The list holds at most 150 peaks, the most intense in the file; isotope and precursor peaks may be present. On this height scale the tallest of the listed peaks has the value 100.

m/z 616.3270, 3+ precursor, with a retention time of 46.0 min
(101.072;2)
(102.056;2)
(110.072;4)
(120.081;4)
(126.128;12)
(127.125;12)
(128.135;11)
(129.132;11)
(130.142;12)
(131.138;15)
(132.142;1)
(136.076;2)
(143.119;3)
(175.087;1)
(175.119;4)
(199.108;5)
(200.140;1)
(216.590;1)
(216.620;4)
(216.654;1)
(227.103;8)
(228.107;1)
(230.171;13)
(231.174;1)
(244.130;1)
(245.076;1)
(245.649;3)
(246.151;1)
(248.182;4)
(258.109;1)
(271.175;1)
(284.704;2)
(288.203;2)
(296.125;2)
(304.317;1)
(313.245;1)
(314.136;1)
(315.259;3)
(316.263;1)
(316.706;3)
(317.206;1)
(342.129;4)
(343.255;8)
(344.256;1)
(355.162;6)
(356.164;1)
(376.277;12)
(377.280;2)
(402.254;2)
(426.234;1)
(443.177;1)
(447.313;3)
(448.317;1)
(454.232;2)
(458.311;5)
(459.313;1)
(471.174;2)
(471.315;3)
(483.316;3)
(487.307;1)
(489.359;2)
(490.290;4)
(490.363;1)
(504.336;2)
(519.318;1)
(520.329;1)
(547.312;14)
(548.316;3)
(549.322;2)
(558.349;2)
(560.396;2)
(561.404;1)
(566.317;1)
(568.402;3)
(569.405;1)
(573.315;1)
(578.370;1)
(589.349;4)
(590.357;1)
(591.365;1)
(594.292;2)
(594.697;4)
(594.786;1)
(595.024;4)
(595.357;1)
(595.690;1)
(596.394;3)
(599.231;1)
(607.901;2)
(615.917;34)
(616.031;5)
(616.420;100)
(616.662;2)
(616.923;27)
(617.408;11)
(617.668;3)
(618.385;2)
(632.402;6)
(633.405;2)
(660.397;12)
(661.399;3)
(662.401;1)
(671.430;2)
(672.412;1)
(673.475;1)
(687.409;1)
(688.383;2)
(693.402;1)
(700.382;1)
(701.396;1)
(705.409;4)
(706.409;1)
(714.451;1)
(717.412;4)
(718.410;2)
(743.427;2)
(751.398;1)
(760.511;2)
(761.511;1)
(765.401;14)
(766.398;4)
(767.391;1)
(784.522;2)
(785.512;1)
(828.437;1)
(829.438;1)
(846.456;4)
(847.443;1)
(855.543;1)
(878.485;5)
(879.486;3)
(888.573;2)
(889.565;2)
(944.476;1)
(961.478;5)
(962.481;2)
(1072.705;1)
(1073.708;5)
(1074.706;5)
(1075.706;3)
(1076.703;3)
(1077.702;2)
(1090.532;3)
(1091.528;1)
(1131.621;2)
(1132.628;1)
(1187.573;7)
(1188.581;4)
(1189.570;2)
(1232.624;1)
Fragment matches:
| m/z | ion |
|---|---|
| 175.12 | y1 +R |
| 288.20 | y2 +L |
| 458.31 | y4 +GL |
| 589.35 | y5 +M |
| 717.41 | y6 +Q |
| 846.46 | y7 +E |
| 961.48 | y8 +D |
| 1187.57 | y10 +PE |
| 594.29 | y10²⁺ |
| 343.26 | b1 +(+229.16)-I |
| 490.29 | b2 +M(+15.99) |
| 547.31 | b3 +G |
| 660.40 | b4 +I |
| 271.18 | y2-NH3 |
| 700.38 | y6-NH3 |
| 828.44 | y7-H2O |
| 483.32 | b3-CH4SO |
| 596.39 | b4-CH4SO |
| 315.26 | a1 |
| 519.32 | a3 |
| 632.40 | a4 |
| 342.13 | internal PED |
| 471.17 | internal PEDE |
| 599.23 | internal PEDEQ |
| 101.07 | immonium Q |
| 102.06 | immonium E |
| 230.17 | tag ion |
| 126.13 | tag reporter |
| 127.13 | tag reporter |
| 128.14 | tag reporter |
| 129.13 | tag reporter |
| 130.14 | tag reporter |
| 131.14 | tag reporter |
| 132.14 | tag reporter iso1 |
| 231.17 | tag ion iso1 |
| 316.26 | a1 iso1 |
| 344.26 | b1 iso1 |
| 459.31 | y4 iso1 |
| 548.32 | b3 iso1 |
| 549.32 | b3 iso2 |
| 590.36 | y5 iso1 |
| 633.41 | a4 iso1 |
| 661.40 | b4 iso1 |
| 662.40 | b4 iso2 |
| 718.41 | y6 iso1 |
| 829.44 | y7-H2O iso1 |
| 962.48 | y8 iso1 |
| 1188.58 | y10 iso1 |
Candidates, best first:
  (+229.16)-IM(+15.99)GIPEDEQMGLLR	99%
Molecular formula: C76[13C]4H136N19[15N]O25S2; Calculated monoisotopic mass: 1845.9531 Da; Precursor error: +3.3 ppm; Matched intensity: 36%; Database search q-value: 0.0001; Source protein: Myosin-9 (Myh9, Q62812); Protein positions: 328-341; Precursor neutral mass: 1845.959 Da; Residues the ladder does not order: P5-E6, G11-L12

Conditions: This one is from Rattus norvegicus. Conditions of this sample: material: adenohypophysis; multiplexed conditions: negative control and GnRH (gonadorelin) treated. For digestion, trypsin was used. Spectra from Q Exactive HF, fragmentation method HCD.